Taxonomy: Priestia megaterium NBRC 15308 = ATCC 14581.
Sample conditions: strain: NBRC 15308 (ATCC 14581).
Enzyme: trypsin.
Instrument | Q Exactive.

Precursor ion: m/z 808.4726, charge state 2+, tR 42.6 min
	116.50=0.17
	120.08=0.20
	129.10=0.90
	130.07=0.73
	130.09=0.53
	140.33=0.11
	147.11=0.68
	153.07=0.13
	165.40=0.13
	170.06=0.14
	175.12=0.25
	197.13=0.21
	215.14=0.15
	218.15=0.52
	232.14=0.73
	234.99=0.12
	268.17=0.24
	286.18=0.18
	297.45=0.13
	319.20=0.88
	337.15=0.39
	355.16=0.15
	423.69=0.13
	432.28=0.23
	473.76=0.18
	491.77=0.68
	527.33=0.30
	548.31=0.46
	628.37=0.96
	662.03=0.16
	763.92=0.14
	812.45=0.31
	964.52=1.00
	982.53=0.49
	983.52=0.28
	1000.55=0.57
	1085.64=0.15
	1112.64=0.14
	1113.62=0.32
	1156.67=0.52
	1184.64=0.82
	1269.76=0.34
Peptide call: RVSALTPSSTLAITAK
ID confidence: 99%
Other contenders: -
Modified residues: none; Elemental formula: C70H126N20O23; Monoisotopic mass: 1614.9305 Da; Mass error: +0.1 ppm; Intensity explained: 65%; Bonds covered: 9 of 15; From protein: Aminotransferase (BG04_3691, A0A0B6AX63); Position in protein: 6-21; Protein's organism: Priestia megaterium; Precursor neutral mass: 1614.931 Da; Order taken from the database: R1-L5, P7-S8, S9-T10
Identified fragments: 129.10 -> y1-H2O, 130.09 -> y1-NH3, 147.11 -> y1, 197.13 -> internal LT-H2O, 215.14 -> internal LT, 218.15 -> y2, 268.17 -> internal ALT-H2O, 286.18 -> internal ALT, 319.20 -> y3, 432.28 -> y4, 491.77 -> b10-H2O++, 527.33 -> b5, 548.31 -> b11-H2O++, 628.37 -> b6, 812.45 -> b8, 982.53 -> b10-H2O, 983.52 -> b10-NH3, 1000.55 -> b10, 1113.62 -> b11, 1156.67 -> a12, 1184.64 -> b12